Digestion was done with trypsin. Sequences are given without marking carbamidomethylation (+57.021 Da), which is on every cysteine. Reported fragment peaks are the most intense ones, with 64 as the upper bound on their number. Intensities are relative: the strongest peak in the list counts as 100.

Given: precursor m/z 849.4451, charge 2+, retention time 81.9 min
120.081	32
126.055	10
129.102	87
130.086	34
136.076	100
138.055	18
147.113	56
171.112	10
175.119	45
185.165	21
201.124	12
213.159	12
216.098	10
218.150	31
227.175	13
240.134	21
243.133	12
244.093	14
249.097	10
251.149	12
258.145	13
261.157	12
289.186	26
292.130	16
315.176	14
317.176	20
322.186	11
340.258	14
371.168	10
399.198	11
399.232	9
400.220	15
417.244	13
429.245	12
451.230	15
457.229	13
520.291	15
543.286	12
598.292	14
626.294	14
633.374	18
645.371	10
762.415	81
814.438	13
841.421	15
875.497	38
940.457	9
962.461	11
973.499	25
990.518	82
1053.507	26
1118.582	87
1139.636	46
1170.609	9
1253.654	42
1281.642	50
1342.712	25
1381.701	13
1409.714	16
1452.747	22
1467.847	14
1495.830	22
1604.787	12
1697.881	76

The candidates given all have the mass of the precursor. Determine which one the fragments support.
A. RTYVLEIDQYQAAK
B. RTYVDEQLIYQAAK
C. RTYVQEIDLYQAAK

A; RTYVLEIDQYQAAK. How many b and y ions does each candidate match? 12 for A, 8 for B and 8 for C.

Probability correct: 99%
What each peak is: y1-18 at 129.102 | y1-17 at 130.086 | imm. Y at 136.076 | y1 at 147.113 | internal VL-28 at 185.165 | y2-17 at 201.124 | internal VL at 213.159 | internal DQ-28 at 216.098 | y2 at 218.150 | internal LE at 243.133 | internal DQ at 244.093 | y3 at 289.186 | internal QY at 292.130 | y4-18 at 399.232 | y4-17 at 400.220 | y4 at 417.244 | b7-18(2+) at 429.245 | b4 at 520.291 | b5 at 633.374 | b6 at 762.415 | b7 at 875.497 | b8-17 at 973.499 | b8 at 990.518 | b9 at 1118.582 | a10 at 1253.654 | b10 at 1281.642 | a11 at 1381.701 | b11 at 1409.714 | p at 1697.881